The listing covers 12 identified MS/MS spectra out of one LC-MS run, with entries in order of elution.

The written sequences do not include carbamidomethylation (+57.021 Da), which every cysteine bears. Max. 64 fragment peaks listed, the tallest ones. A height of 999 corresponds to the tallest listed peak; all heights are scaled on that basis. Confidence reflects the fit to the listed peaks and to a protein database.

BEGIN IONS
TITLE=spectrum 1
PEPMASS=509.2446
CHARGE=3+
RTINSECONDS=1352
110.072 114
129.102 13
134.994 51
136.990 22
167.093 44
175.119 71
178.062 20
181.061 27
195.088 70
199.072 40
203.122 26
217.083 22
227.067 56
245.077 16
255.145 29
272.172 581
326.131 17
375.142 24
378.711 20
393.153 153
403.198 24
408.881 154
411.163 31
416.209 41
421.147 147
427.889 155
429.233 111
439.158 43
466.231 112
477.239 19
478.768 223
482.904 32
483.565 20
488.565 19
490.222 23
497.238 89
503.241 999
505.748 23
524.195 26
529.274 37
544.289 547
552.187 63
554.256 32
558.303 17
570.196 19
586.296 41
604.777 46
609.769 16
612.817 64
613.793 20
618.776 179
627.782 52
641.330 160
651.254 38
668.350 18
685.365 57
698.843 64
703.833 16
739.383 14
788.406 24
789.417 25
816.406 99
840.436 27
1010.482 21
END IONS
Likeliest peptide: EDGHMVTARQEPR, very high, 99%
Annotated peaks: 503.241 precursor-H2O^3, 272.172 y2, 544.289 y9^2, 478.768 y8^2, 618.776 b11-H2O^2, 641.330 y11^2, 427.889 y11^3, 408.881 y10^3, 421.147 b4-H2O, 110.072 H immonium, 466.231 y12^3, 429.233 y7^2, 175.119 y1, 195.088 int GH, 698.843 y12^2, 612.817 y10^2, 552.187 b5-H2O, 227.067 b2-H2O, 627.782 b11^2, 167.093 int GH-CO, 439.158 b4, 651.254 b6-H2O, 529.274 y4, 554.256 b10-H2O^2, 411.163 a4, 255.145 y2-NH3, 840.436 y7-NH3, 490.222 b9-H2O^2, 217.083 a2, 378.711 y6^2, 570.196 b5, 668.350 y5-NH3, 326.131 b6-H2O^2, 245.077 b2, 739.383 y6-NH3

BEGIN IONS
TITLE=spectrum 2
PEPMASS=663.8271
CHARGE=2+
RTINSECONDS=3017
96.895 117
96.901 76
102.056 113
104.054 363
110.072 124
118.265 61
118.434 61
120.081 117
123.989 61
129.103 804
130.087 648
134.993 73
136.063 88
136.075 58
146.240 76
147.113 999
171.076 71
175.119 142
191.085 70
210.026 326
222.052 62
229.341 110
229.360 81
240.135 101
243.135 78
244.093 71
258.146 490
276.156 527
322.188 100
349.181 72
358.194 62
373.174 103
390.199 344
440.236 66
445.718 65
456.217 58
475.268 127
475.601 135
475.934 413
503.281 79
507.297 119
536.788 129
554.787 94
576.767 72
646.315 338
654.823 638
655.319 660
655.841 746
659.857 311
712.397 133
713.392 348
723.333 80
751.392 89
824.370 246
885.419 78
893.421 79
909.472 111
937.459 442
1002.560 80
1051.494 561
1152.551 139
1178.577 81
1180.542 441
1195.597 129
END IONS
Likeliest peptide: MSNSRFTLNEK, very high, 99%
Annotated peaks: 147.113 y1, 129.103 y1-H2O, 655.319 precursor-NH3^2, 130.087 y1-NH3, 654.823 precursor-H2O^2, 1051.494 b9, 276.156 y2, 258.146 y2-H2O, 937.459 b8, 1180.542 b10, 104.054 M immonium, 390.199 y3, 824.370 b7, 1152.551 a10, 1195.597 y10, 120.081 F immonium, 102.056 E immonium, 373.174 y3-NH3, 554.787 y9^2, 751.392 y6, 1178.577 y10-NH3, 723.333 b6, 503.281 y4, 244.093 int NE, 191.085 a2

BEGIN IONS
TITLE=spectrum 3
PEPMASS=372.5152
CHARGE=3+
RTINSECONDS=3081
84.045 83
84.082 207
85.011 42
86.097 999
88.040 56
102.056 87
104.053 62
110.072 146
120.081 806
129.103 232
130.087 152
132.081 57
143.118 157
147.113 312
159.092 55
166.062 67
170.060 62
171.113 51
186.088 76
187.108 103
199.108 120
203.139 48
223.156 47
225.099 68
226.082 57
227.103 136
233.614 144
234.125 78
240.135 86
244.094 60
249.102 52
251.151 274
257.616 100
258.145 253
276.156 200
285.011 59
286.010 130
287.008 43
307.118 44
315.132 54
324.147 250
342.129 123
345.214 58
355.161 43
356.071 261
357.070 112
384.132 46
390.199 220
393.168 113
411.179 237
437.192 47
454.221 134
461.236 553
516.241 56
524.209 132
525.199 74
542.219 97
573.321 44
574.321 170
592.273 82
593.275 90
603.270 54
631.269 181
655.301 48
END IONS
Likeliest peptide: WHSMLANEK, very high, 99%
Annotated peaks: 86.097 L/I immonium, 461.236 y4, 147.113 y1, 258.145 y2-H2O, 324.147 b2, 411.179 b3, 129.103 y1-H2O, 390.199 y3, 84.082 K-NH3 immonium, 276.156 y2, 574.321 y5, 130.087 y1-NH3, 110.072 H immonium, 524.209 b4-H2O, 393.168 b3-H2O, 542.219 b4, 102.056 E immonium, 84.045 E-H2O immonium, 186.088 int AN, 225.099 int HS, 104.053 M immonium, 244.094 int NE, 226.082 int NE-H2O, 159.092 W immonium, 315.132 int ANE, 655.301 b5

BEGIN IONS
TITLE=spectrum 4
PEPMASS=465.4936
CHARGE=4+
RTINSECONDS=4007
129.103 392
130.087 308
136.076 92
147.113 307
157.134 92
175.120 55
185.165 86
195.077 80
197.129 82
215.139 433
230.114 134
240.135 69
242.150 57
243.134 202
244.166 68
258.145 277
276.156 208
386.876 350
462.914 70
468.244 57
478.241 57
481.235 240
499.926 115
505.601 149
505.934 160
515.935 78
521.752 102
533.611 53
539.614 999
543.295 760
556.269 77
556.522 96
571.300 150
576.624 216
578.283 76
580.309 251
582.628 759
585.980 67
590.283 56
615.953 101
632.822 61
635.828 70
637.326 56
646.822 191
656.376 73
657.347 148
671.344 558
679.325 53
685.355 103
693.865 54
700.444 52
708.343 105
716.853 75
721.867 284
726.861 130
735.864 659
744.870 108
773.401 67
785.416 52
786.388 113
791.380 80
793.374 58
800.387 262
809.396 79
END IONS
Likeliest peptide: LEALSVREAREEAEEK, high, 90%
Annotated peaks: 539.614 y14^3, 582.628 y15^3, 215.139 a2, 129.103 y1-H2O, 130.087 y1-NH3, 147.113 y1, 258.145 y2-H2O, 481.235 y8^2, 276.156 y2, 243.134 b2, 708.343 y12-NH3^2, 515.935 y13^3, 716.853 y12^2, 773.401 y13^2, 478.241 y12^3

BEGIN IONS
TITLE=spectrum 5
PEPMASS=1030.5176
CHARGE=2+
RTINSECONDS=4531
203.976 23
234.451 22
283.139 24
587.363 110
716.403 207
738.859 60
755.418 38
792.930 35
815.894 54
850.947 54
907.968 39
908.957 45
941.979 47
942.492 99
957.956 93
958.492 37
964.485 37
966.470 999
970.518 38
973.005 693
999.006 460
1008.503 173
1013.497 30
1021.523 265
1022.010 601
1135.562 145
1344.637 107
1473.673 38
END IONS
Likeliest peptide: DMLPGSYPRTPEERAAAAK, high, 90%
Annotated peaks: 973.005 y18^2, 1022.010 precursor-NH3^2, 1021.523 precursor-H2O^2, 716.403 y7, 587.363 y6, 1344.637 b12, 942.492 y9, 850.947 y16^2, 1473.673 b13, 964.485 y18-NH3^2

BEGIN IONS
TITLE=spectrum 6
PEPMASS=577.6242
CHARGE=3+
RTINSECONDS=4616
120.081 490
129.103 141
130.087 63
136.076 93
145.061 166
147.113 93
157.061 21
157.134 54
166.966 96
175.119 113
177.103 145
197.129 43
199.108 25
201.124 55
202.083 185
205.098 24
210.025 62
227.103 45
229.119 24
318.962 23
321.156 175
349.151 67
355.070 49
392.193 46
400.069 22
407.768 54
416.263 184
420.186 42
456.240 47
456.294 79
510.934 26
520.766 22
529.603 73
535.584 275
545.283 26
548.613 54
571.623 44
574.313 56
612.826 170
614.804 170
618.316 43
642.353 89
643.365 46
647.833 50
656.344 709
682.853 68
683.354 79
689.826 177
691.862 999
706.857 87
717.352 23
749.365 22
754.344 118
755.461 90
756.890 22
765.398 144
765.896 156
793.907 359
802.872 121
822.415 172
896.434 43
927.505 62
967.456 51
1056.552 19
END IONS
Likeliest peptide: SGGFASALERHSDLQR, very high, 99%
Annotated peaks: 691.862 y12^2, 656.344 y11^2, 120.081 F immonium, 793.907 y14^2, 202.083 b3, 416.263 y3, 321.156 a4, 822.415 y15^2, 612.826 y10^2, 145.061 b2, 765.896 y13^2 M+1, 177.103 int GF-CO, 765.398 y13^2, 175.119 y1, 683.354 y12-NH3^2, 529.603 y14^3, 682.853 y12-H2O^2, 349.151 b4, 201.124 int DL-CO, 548.613 y15^3, 647.833 y11-NH3^2, 392.193 a5, 571.623 precursor-H2O^3, 618.316 y5, 420.186 b5, 229.119 int DL, 205.098 int GF, 520.766 y8^2, 756.890 y13-NH3^2

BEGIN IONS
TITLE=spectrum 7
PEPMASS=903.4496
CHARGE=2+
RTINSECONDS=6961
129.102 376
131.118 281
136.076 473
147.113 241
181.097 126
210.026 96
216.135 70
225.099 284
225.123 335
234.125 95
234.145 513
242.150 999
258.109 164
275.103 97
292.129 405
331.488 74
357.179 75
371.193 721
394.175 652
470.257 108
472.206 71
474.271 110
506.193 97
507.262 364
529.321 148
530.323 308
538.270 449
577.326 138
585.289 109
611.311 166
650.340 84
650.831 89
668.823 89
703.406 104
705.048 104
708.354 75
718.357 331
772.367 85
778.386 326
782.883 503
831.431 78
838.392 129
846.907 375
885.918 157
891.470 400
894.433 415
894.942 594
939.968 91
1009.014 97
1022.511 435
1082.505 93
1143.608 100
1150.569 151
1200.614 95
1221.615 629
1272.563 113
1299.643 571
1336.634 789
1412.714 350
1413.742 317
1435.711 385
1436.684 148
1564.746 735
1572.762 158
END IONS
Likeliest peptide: IQEVDAQMLRDICSK, very high, 99%
Annotated peaks: 242.150 b2, 1336.634 y11, 1564.746 y13, 371.193 b3, 394.175 y3, 1221.615 y10, 894.942 precursor-NH3^2, 1299.643 b11, 234.145 y2, 782.883 y13^2, 1022.511 y8, 894.433 precursor-H2O^2, 891.470 y7, 1435.711 y12, 129.102 y1-H2O, 846.907 y14^2, 507.262 y4, 1412.714 b12, 225.123 b2-NH3, 718.357 y12^2, 778.386 y6, 147.113 y1, 611.311 y10^2, 258.109 int QE, 1572.762 b13, 1150.569 y9, 838.392 y14-NH3^2, 585.289 b5, 470.257 b4, 668.823 y11^2, 357.179 int QEV, 472.206 int QEVD, 216.135 y2-H2O

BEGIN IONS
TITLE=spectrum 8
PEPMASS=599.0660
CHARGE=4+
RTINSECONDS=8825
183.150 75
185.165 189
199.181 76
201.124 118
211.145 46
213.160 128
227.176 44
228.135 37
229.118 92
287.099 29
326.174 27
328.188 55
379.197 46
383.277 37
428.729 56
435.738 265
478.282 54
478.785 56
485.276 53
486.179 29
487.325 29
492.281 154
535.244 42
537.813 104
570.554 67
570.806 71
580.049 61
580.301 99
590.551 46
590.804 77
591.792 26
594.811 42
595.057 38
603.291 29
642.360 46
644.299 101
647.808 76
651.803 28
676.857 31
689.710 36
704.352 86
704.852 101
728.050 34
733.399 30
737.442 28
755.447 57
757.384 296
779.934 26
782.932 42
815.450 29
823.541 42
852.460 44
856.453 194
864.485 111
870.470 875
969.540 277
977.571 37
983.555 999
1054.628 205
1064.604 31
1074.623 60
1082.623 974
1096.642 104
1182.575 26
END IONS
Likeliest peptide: NPDGRSHAYAIHPLDYVLNLK, high, 90%
Annotated peaks: 864.485 y7, 537.813 y9^2, 570.806 y20^4 M+1, 570.554 y20^4, 1074.623 y9, 594.811 precursor-NH3^4, 535.244 b10^2, 595.057 precursor-NH3^4 M+1, 977.571 y8, 689.710 y18^3, 728.050 y19^3, 487.325 y4, 603.291 b16^3, 815.450 y14^2, 651.803 b12-NH3^2, 591.792 b11^2, 1182.575 b11, 779.934 y13^2

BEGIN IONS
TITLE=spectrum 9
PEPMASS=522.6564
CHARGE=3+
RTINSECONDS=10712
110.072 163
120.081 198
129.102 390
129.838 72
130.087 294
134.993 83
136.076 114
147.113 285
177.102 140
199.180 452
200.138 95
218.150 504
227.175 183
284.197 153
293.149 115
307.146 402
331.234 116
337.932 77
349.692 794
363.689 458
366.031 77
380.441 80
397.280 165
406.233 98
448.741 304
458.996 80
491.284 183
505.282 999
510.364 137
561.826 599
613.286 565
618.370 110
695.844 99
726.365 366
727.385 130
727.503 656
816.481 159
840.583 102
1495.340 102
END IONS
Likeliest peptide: GFDRHLLGLLLIAK, very high, 99%
Annotated peaks: 505.282 b9^2, 727.503 y7, 561.826 b10^2, 613.286 b5, 218.150 y2, 363.689 b6^2, 199.180 int LL-CO, 307.146 b5^2, 129.102 y1-H2O, 726.365 b6, 448.741 b8^2, 130.087 y1-NH3, 147.113 y1, 120.081 F immonium, 227.175 int LL, 397.280 int LLGL, 110.072 H immonium, 284.197 int LLG, 177.102 a2, 331.234 y3, 618.370 b11^2, 200.138 y2-H2O

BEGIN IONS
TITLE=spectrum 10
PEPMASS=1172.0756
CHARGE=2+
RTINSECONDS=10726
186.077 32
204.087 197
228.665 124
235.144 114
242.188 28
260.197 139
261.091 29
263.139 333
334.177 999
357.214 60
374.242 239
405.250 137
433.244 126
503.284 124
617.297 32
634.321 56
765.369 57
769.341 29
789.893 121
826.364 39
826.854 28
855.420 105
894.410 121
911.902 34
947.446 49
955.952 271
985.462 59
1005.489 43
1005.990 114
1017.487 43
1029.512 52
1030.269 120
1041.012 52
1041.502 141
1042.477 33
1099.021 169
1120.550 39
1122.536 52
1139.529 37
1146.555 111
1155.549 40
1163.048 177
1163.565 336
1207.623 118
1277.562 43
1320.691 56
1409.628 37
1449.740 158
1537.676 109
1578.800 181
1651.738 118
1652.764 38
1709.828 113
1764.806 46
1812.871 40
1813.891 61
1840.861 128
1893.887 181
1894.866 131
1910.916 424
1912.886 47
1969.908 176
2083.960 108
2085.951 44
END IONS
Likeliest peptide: VYAVPYTRQELEEMMENLK, very high, 99%
Annotated peaks: 334.177 b3, 1910.916 y15, 1163.565 precursor-NH3^2, 263.139 b2, 955.952 y15^2, 374.242 y3, 1893.887 y15-NH3, 1578.800 b13, 1163.048 precursor-H2O^2, 1969.908 b16, 1099.021 b18^2, 1449.740 b12, 260.197 y2, 405.250 a4, 1840.861 b15, 433.244 b4, 503.284 y4, 894.410 y7, 789.893 b13^2, 1207.623 b10, 235.144 a2, 1709.828 b14, 2083.960 b17, 855.420 b14^2, 357.214 y3-NH3, 985.462 b16^2, 765.369 y6, 634.321 y5, 1320.691 b11, 1122.536 y18^2, 1041.012 y17^2, 947.446 y15-NH3^2, 1005.489 y16^2, 1812.871 a15, 1042.477 b17^2, 617.297 y5-NH3, 261.091 int EM, 242.188 y2-H2O

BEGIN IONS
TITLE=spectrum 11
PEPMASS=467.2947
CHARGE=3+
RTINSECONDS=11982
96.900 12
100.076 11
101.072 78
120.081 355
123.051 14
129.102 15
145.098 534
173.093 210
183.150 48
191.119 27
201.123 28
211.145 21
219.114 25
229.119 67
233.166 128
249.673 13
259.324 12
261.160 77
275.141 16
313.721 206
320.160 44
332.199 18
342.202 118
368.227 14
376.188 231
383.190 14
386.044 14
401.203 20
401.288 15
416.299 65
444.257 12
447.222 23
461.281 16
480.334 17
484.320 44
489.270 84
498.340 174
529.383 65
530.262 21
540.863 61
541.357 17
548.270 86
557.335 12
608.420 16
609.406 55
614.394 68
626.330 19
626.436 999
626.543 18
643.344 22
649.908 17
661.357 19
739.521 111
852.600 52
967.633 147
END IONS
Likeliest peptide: TAFLDLLPLIRK, very high, 99%
Annotated peaks: 626.436 y5, 145.098 a2, 120.081 F immonium, 376.188 int FLD, 173.093 b2, 313.721 y5^2, 967.633 y8, 233.166 int FL-CO, 342.202 int LDL, 739.521 y6, 548.270 b5, 489.270 int FLDL, 261.160 int FL, 614.394 y10^2, 229.119 int LD, 529.383 y4, 416.299 y3, 540.863 y9^2, 609.406 y5-NH3, 852.600 y7, 183.150 int LP-CO, 320.160 b3, 484.320 y8^2, 201.123 int LD-CO, 191.119 int AF-CO, 219.114 int AF, 447.222 int AFLD, 643.344 b6-H2O, 530.262 b5-H2O, 211.145 int LP, 661.357 b6, 332.199 int AFL, 480.334 int PLIR, 649.908 y11^2, 129.102 y1-H2O

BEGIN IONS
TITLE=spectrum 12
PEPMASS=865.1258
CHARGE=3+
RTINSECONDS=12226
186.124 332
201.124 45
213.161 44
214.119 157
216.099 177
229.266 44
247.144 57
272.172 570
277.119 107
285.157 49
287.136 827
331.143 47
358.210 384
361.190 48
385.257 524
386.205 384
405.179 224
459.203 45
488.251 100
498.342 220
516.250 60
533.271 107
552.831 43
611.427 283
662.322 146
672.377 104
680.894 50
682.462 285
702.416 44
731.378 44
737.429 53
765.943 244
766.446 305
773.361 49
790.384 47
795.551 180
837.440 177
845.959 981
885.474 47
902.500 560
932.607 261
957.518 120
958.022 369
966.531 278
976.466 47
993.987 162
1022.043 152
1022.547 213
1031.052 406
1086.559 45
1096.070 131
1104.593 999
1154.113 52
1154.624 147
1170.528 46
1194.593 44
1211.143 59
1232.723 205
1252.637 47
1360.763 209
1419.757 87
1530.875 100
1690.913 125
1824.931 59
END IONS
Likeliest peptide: TANVFEQICGLQQGDHLALILPR, very high, 99%
Annotated peaks: 1104.593 y19^2, 845.959 y15^2, 287.136 b3, 272.172 y2, 902.500 y16^2, 385.257 y3, 1031.052 y18^2, 358.210 a4, 386.205 b4, 958.022 y17-NH3^2, 186.124 int NV-CO, 766.446 y14^2 M+1, 682.462 y6, 611.427 y5, 966.531 y17^2, 932.607 y8, 765.943 y14^2, 405.179 int FEQ, 498.342 y4, 1022.547 y18-NH3^2, 1360.763 y12, 1232.723 y11, 795.551 y7, 837.440 y15-NH3^2, 214.119 int NV, 1022.043 y18-H2O^2, 662.322 b6, 1690.913 y15, 957.518 y17-H2O^2, 533.271 b5, 277.119 int FE, 672.377 y12-NH3^2, 1530.875 y14, 516.250 b5-NH3, 1211.143 y21^2, 247.144 int VF, 737.429 y13^2, 1154.113 y20^2, 680.894 y12^2, 285.157 int ANV, 361.190 int NVF, 790.384 b7, 331.143 int ICG, 459.203 int QICG, 552.831 y10^2

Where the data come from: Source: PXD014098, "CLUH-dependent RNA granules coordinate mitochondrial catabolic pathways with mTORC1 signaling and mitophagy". The sample was prepared from Mus musculus. Sample details: material: primary hepatocytes; genotype: liver-specific Cluh knockout. Proteins were subjected to digestion with trypsin. Mass spectrometer Q Exactive, fragmentation HCD.